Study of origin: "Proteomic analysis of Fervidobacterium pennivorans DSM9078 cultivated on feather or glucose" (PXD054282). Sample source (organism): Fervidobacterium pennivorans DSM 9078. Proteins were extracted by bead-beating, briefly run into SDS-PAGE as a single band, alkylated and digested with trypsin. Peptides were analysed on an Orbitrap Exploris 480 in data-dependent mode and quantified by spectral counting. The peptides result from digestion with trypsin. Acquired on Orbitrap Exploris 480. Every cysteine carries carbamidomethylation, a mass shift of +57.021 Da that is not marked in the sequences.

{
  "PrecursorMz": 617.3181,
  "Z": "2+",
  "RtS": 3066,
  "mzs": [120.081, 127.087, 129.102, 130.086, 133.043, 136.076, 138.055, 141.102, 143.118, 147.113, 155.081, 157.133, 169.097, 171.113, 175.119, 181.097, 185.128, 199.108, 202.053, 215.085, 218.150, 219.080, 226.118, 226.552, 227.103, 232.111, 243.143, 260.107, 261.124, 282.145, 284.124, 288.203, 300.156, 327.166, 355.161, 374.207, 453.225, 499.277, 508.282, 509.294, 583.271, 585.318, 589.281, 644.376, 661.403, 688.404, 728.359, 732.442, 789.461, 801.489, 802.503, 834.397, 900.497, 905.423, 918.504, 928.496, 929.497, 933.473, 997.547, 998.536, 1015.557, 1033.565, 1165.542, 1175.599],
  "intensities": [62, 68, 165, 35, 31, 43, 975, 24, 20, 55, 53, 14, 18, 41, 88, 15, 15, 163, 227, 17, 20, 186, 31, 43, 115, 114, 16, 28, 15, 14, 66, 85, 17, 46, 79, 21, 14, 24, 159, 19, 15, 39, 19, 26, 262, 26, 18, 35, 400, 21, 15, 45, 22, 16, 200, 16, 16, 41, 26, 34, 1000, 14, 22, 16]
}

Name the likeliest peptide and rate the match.
1. AM[+15.9949]PEGAPYILR (99%)

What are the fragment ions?
y1 175.119
y2 288.203
y5 661.403
y6 732.442
y7 789.461
y8 918.504
y9 1015.557
y9²⁺ 508.282
b2 219.080
y5-NH3 644.376
y8-H2O 900.497
y9-H2O 997.547
y9-NH3 998.536
y9-H2O²⁺ 499.277
b2-CH4SO 155.081
precursor-CH4SO²⁺ 585.318
internal-AP-CO 141.102
internal-AP 169.097
internal-PE-CO 199.108
internal-GAP 226.118
internal-PE 227.103
internal-PY 261.124
internal-PEG 284.124
internal-PEGA 355.161
internal-PYI 374.207
Y immonium 136.076

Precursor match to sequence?
Computed m/z 617.3184, giving -0.6 ppm error.

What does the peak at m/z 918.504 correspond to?
The ion at m/z 918.504 is y8, corresponding to the last 8 residues (EGAPYILR), charge 1+.